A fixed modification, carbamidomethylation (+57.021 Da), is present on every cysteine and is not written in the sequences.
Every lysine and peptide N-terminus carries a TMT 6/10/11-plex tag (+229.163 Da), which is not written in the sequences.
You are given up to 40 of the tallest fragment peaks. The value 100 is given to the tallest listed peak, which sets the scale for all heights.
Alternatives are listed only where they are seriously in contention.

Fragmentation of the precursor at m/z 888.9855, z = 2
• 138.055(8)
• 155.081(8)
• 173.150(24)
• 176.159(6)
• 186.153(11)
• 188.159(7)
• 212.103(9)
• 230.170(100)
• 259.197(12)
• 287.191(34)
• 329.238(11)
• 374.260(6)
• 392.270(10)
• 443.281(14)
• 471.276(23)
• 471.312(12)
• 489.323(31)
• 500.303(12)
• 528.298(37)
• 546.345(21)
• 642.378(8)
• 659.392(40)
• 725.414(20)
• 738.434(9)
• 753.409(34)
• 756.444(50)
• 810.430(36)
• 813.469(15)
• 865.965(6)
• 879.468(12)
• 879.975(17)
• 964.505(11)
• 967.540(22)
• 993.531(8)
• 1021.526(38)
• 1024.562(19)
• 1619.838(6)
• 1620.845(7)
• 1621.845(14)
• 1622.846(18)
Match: GPSGPQGPGGPP(ox)GP(ox)K
Reliability: high
Modifications: oxidation on P12 and oxidation on P14; Monoisotopic mass: 1775.9572 Da; Mass error: -0.4 ppm; Intensity explained: 79%; Cleavages seen: 10 of 14; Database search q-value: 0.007; Observed mass: 1775.956 Da; Order not fixed by the main ion series: P2-S3, P5-Q6, P8-G9, P14-K15
Fragment annotation: internal-GP 155.081; internal-GPG 212.103; cleaved tag 230.170; a1 259.197; b1 287.191; a3 443.281; b3 471.276; y2-H2O 471.312; y2 489.323; a4 500.303; b4 528.298; y3 546.345; y4 659.392; a6 725.414; b6 753.409; y5 756.444; b7 810.430; y6 813.469; prec-H2O^2 879.975; b9 964.505; y8 967.540; a10 993.531; b10 1021.526; y9 1024.562

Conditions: Sample organism: Homo sapiens. Recorded for this sample: run type: fraction series; material: corneal stroma tissue (surgical lenticule); clinical group: myopia; tmt channels: low myopia (3 pools) and high myopia (3 pools); fraction: fraction 8. Proteins were cut into peptides with trypsin. Spectra were acquired by HCD fragmentation; the instrument was Q Exactive.